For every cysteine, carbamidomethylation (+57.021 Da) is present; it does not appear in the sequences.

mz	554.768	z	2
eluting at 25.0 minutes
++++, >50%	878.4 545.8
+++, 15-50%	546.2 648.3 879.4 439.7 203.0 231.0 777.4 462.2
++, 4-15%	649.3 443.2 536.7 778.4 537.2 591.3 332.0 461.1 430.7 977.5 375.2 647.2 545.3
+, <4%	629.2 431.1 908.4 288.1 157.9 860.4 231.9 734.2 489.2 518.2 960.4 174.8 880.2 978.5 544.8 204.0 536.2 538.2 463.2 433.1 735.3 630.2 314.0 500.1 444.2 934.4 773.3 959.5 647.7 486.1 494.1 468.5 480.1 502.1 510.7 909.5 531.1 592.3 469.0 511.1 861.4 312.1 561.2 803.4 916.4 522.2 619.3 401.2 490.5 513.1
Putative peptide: MVTEGESSLR
P(correct): 99%
Modifications: none | Formula: C44H77N13O18S | Measured neutral mass: 1107.521 Da | Order not shown by the fragments: L9-R10
Identified fragments: [(203.0, "a2"), (231.0, "b2"), (288.1, "y2"), (332.0, "b3"), (375.2, "y3"), (430.7, "y8-H2O++"), (439.7, "y8++"), (443.2, "b4-H2O"), (461.1, "b4"), (462.2, "y4"), (463.2, "y4 isotope"), (489.2, "y9++"), (518.2, "b5"), (545.8, "precursor-H2O++"), (591.3, "y5"), (592.3, "y5 isotope"), (629.2, "b6-H2O"), (630.2, "b6-H2O isotope"), (647.2, "b6"), (648.3, "y6"), (649.3, "y6 isotope"), (734.2, "b7"), (777.4, "y7"), (778.4, "y7 isotope"), (860.4, "y8-H2O"), (878.4, "y8"), (879.4, "y8 isotope"), (960.4, "y9-NH3"), (977.5, "y9"), (978.5, "y9 isotope")]

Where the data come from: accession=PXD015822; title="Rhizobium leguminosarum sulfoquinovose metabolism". The sample is from Rhizobium cf. leguminosarum. Recorded for this sample: material: whole cell lysate; treatment: sulfoquinovose. Digested with trypsin. How were the spectra acquired? On LTQ Orbitrap Elite, using CID. Fragment masses are of low resolution, good to about 0.5 m/z.